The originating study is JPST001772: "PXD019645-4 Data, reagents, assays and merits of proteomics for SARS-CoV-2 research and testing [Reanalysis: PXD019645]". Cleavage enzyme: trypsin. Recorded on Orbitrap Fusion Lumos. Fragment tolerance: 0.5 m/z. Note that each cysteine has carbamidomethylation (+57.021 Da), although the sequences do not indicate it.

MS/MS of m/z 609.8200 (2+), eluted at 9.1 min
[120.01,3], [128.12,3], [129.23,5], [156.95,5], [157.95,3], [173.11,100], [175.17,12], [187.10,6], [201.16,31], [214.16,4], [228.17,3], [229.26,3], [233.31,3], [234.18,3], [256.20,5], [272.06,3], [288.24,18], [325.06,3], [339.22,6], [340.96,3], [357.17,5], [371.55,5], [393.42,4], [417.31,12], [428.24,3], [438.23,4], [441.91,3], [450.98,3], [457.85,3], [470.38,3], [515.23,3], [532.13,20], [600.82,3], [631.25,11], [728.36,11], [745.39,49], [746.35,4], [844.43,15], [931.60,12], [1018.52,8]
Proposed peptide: SISSVNVDELR
P(correct): 99%
Molecular formula: C50H87N15O20
Monoisotopic mass: 1217.6252 Da
Bonds covered: 8 of 10
Order taken from the database: S1-I2, E9-L10
Fragment matches: 175.17: y1, 417.31: y3, 532.13: y4, 631.25: y5, 745.39: y6, 844.43: y7, 931.60: y8, 1018.52: y9, 201.16: b2, 515.23: y4-NH3, 728.36: y6-NH3, 357.17: b4-H2O, 173.11: a2, 288.24: y2 or b3, 600.82: precursor-H2O^2, 746.35: y6 isotope